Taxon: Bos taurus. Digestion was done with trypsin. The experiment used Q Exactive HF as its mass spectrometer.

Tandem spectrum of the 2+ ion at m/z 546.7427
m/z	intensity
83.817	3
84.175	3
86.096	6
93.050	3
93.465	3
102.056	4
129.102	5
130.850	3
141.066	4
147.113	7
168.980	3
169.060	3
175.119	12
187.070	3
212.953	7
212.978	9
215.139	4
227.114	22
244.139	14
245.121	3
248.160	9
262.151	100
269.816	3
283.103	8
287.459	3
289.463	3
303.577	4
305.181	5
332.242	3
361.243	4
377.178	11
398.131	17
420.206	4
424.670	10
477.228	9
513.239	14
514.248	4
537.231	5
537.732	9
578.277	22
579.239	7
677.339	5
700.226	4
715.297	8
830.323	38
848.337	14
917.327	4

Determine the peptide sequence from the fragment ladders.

Converting the precursor at m/z 546.7427 (2+) to neutral mass gives 1091.471 Da.

y ions in order from the C-terminus, measured from water plus a proton (19.018):
y1 147.113: +128.095 = K
y2 248.160: +101.047 = T
y3 305.181: +57.021 = G
y4 420.206: +115.025 = D
y5 477.228: +57.022 = G
y6 578.277: +101.049 = T
y7 677.339: +99.062 = V
From the end of the y ladder to the whole peptide (MH+): 415.14 = an unread stretch

From these steps alone: [gap 415.14]VTGDGTK.

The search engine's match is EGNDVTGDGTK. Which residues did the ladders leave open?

415.14: EGND, 415.134 by calculation
Peptide mass: 1091.473 Da (calculated).

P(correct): 99%
Annotation:
- a1, 102.056
- y1-H2O, 129.102
- y1, 147.113
- b2-H2O, 169.060
- b2, 187.070
- y2, 248.160
- b3-H2O, 283.103
- y3, 305.181
- b4-H2O, 398.131
- y4, 420.206
- y5, 477.228
- precursor-H2O++, 537.732
- y6, 578.277
- y7, 677.339